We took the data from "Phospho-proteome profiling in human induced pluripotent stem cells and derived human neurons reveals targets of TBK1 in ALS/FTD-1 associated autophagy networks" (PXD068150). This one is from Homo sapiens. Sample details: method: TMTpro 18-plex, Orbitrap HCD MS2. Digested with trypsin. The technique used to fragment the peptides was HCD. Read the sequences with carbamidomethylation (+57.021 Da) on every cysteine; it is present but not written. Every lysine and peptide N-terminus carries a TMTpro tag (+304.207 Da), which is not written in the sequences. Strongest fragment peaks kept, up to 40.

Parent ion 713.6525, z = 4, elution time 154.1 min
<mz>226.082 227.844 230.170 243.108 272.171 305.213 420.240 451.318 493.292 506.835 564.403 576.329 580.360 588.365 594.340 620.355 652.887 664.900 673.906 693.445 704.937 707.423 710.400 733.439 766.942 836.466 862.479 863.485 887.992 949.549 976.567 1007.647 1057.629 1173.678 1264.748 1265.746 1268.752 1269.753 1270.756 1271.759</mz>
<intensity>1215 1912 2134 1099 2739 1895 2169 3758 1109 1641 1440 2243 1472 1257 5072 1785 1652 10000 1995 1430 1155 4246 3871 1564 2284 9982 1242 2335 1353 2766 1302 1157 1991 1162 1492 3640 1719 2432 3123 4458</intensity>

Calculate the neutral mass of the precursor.
Take the m/z, subtract 1.00728, multiply what remains by 4, and you get 2850.581 Da.

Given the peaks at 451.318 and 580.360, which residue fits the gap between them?
The gap is 129.042, which matches glutamate (E), residue mass 129.043.

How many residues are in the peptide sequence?
16 residues in total.

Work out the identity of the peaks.
451.318 = y1 +K, 580.360 = y2 +E, 506.835 = y3 2+ +K, 588.365 = y4 2+ +Y, 652.887 = y5 2+ +E, 710.400 = y6 2+ +D, 766.942 = y7 2+ +L, 887.992 = y9 2+ +NQ, 493.292 = b2 +TS, 594.340 = b3 +T, 707.423 = b4 +L, 836.466 = b5 +E, 949.549 = b6 +L, 576.329 = b3-H2O, 243.108 = int. QN, 305.213 = whole tag

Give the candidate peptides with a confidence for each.
TSTLELQNQLDEYKEK [99%]
Probable second peptide in the scan: DSLIELK (2+), giving 564.403 = y2, 620.355 = b3, 693.445 = y3, 733.439 = b4, 862.479 = b5